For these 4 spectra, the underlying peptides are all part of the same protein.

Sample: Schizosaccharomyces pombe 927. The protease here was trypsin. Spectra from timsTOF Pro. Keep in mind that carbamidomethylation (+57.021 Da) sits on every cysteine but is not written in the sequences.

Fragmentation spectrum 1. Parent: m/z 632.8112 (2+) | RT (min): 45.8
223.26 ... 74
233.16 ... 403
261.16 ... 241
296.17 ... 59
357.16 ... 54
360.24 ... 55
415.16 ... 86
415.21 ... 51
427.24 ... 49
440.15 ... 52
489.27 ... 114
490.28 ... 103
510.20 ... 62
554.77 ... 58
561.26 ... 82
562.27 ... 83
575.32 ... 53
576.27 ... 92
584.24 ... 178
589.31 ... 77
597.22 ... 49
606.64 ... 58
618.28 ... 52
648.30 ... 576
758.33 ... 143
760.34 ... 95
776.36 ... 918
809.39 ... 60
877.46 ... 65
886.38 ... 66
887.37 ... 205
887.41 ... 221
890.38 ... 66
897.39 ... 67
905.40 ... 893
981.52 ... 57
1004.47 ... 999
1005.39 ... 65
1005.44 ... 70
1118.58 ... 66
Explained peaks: y4 = 561.26, y5 = 648.30, y6 = 776.36, y7 = 905.40, y8 = 1004.47, b2 = 261.16, b4 = 489.27, a2 = 233.16
Match: FLVEQSEQER
Conf.: very strong

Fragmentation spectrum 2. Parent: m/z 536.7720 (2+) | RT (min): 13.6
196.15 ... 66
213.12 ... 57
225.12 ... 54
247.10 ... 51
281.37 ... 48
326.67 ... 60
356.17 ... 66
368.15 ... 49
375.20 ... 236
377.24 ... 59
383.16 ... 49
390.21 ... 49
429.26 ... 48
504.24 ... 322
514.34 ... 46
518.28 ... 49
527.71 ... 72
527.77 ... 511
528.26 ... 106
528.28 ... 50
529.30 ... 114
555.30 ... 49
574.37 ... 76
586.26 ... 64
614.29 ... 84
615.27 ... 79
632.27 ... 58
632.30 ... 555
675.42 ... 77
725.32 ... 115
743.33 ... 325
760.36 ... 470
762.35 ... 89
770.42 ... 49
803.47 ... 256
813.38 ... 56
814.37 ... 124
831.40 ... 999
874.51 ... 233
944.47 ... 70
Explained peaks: y3 = 375.20, y4 = 504.24, y5 = 632.30, y6 = 760.36, y7 = 831.40, y5-H2O = 614.29, y5-NH3 = 615.27, y6-NH3 = 743.33, y7-H2O = 813.38, y7-NH3 = 814.37, b2-NH3 = 225.12, precursor-H2O²⁺ = 527.77, precursor-NH3²⁺ = 528.26
Match: QIAQQEAER
Conf.: very strong

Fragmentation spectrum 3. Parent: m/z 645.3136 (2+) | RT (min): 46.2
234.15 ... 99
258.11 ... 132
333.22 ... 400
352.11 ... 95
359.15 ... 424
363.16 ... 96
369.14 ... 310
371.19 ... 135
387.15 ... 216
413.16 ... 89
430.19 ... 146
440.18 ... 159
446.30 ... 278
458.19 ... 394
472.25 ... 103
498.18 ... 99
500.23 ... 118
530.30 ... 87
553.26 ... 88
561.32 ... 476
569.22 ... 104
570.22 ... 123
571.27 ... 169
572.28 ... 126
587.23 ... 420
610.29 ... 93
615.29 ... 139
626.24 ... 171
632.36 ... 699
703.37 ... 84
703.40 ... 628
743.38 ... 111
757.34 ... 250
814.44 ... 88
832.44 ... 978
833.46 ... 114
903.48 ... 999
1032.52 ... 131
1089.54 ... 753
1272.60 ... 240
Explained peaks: y2 = 234.15, y3 = 333.22, y4 = 446.30, y5 = 561.32, y6 = 632.36, y7 = 703.40, y8 = 832.44, y9 = 903.48, y10 = 1032.52, y11 = 1089.54, b3 = 258.11, b4 = 387.15, b5 = 458.19, b6 = 587.23, y8-H2O = 814.44, b4-H2O = 369.14, b5-H2O = 440.18, b6-H2O = 569.22, a4 = 359.15, a5 = 430.19, int AADI = 371.19
Match: AEGEAEAADIVSK
Conf.: very strong

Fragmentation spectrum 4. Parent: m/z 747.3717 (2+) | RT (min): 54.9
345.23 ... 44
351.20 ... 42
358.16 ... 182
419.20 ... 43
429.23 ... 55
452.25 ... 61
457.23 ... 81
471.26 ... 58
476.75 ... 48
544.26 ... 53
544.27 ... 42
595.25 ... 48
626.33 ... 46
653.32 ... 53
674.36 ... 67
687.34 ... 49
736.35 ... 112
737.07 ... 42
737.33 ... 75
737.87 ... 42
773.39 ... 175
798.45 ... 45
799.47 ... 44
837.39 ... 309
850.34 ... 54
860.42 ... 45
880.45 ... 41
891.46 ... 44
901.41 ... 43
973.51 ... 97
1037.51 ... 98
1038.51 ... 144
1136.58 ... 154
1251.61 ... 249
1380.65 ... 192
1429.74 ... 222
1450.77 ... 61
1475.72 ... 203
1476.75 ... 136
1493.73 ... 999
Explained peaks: y3 = 351.20, y4 = 452.25, y6 = 736.35, y7 = 837.39, y7²⁺ = 419.20, y9 = 1037.51, y10 = 1136.58, y11 = 1251.61, y12 = 1380.65, b3 = 358.16, b4 = 457.23, b5 = 544.26, y7-CH4SO = 773.39, y9-CH4SO = 973.51, a4 = 429.23, precursor = 1493.73
Match: LEDVSITHM[Oxidation]TFGK
Conf.: very strong

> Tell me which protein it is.
Prohibitin-1 (phb1, Q9P7H3).

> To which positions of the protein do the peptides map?
LEDVSITHMTFGK (164-176), QIAQQEAER (186-194), FLVEQSEQER (197-206), AEGEAEAADIVSK (213-225).

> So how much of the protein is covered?
In residues: 45 of 282, or 16%.